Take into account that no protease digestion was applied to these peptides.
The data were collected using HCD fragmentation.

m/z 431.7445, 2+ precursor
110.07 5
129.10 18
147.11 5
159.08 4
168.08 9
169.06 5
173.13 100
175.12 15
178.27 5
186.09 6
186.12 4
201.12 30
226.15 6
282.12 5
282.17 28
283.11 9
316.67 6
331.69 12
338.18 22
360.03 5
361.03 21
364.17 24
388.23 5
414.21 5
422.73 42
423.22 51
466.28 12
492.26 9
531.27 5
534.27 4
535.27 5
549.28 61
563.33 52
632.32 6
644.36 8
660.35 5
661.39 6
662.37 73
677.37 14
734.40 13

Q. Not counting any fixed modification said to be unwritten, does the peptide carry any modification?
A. No, none to report.

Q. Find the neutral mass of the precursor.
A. 861.474 Da = 2 × (m/z − 1.00728).

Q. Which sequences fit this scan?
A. SLIGKGGCK
Reliability: near certain

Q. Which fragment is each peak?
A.
129.10  y1-H2O
147.11  y1
173.13  a2
186.12  internal GK
201.12  b2
331.69  y7^2
364.17  y4
388.23  y8^2
492.26  y5
549.28  y6
662.37  y7